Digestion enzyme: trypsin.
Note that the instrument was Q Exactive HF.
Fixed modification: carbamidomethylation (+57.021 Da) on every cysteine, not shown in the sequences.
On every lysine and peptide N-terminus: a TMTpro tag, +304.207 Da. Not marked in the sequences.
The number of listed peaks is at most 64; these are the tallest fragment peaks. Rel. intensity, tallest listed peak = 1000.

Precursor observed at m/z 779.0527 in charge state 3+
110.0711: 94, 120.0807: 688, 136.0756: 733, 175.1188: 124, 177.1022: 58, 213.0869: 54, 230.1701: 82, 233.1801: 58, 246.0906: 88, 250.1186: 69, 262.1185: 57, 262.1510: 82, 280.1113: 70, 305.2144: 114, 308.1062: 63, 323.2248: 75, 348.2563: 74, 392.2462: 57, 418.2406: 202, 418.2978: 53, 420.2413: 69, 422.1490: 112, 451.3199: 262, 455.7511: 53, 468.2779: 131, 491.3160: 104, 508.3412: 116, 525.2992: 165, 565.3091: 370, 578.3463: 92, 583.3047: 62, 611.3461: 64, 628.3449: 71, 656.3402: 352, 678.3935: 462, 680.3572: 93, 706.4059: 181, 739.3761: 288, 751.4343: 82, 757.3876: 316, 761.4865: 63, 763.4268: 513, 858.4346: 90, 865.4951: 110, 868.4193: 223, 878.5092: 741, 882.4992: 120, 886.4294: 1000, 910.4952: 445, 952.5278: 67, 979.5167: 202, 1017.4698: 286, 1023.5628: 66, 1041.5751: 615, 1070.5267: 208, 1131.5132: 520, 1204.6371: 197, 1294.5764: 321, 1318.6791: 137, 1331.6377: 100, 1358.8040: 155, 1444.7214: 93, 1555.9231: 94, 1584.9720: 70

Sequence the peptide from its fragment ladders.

At charge 3+, a precursor m/z of 779.0527 gives a neutral mass of 2334.136 Da.

y series, read from the C-terminus, beginning at water plus a proton (19.018):
y1 175.1188: +156.1010 = R
y2 262.1510: +87.0322 = S
y 418.2406: +156.0896 = maybe R, or G + V; order not shown
y 565.3091: +147.0685 = F
y 678.3935: +113.0844 = L/I
y 878.5092: +200.1157 = maybe L/I + S, or T + V; order not shown
y 1041.5751: +163.0659 = Y
y 1204.6371: +163.0620 = Y
y 1318.6791: +114.0420 = N
From the final y ion to the full peptide (MH+): 1016.46 = unidentified residues

b ladder from the N-terminus, baseline proton = 1.007:
b1 468.2779: +467.2706 = Y with the terminal +304.21
b2 525.2992: +57.0213 = G
b3 656.3402: +131.0410 = M
b4 757.3876: +101.0474 = T
b5 886.4294: +129.0418 = E
b6 1017.4698: +131.0404 = M
b7 1131.5132: +114.0434 = N
b8 1294.5764: +163.0632 = Y

Putting the steps together: YGMTEMNYY{200.1157}LF{156.0896}SR. This is not a full sequence. L is written for L/I.

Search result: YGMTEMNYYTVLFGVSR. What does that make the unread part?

TV weighs 200.116, for the gap of 200.1157.
GV weighs 156.090, for the gap of 156.0896.
Whole peptide: calculated 2334.135 Da, measured 2334.136.

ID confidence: almost certain, 99%
Labelled peaks: 120.0807 imm(F), 136.0756 imm(Y), 175.1188 y1, 246.0906 int MN, 262.1510 y2, 305.2144 cleaved tag, 418.2406 y4, 468.2779 b1, 525.2992 b2, 565.3091 y5, 628.3449 a3, 656.3402 b3, 678.3935 y6, 739.3761 b4-H2O, 757.3876 b4, 858.4346 a5, 868.4193 b5-H2O, 878.5092 y8, 886.4294 b5, 1017.4698 b6, 1023.5628 y9-H2O, 1041.5751 y9, 1131.5132 b7, 1204.6371 y10, 1294.5764 b8, 1318.6791 y11